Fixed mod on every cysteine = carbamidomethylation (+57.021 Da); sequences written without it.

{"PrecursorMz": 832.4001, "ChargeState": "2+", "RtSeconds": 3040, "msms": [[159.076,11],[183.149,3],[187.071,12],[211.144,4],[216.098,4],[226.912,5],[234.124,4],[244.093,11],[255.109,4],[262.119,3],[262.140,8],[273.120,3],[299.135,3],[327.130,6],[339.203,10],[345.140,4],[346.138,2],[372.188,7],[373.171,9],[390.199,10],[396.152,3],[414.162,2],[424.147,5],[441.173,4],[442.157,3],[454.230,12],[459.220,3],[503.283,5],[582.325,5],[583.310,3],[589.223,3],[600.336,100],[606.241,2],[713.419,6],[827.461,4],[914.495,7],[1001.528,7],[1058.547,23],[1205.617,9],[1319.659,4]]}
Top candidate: DAGTNFGSSNIPLQDK
Certainty: firm, 99%
Modified residues: none
Theoretical neutral mass: 1662.7849 Da
Share of listed intensity explained: 93%
Cleavages seen: 13 of 15
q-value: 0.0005
From protein: 1-phosphatidylinositol 4,5-bisphosphate phosphodiesterase (Q9NBA8)
Protein positions: 89-104
Order not fixed by the main ion series: D1-A2, D15-K16
Peak identities: a2 159.076, internal IP-28 183.149, b2 187.071, internal IP 211.144, a3 216.098, internal NF-28 234.124, b3 244.093, internal GTN-18 255.109, internal NF 262.119, y2 262.140, internal GTN 273.120, b4-18 327.130, internal PLQ 339.203, b4 345.140, internal GSSN 346.138, y3-18 372.188, y3-17 373.171, y3 390.199, b5-18 441.173, b5-17 442.157, internal PLQD 454.230, y4 503.283, y5-18 582.325, y5-17 583.310, b6-17 589.223, y5 600.336, y6 713.419, y7 827.461, y8 914.495, y9 1001.528, y10 1058.547, y11 1205.617, y12 1319.659

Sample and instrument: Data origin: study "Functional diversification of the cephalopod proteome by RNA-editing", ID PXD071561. The sample was obtained from Doryteuthis pealeii. Cleavage enzyme: trypsin. Fragment spectra were generated by HCD and measured on Orbitrap Exploris 480.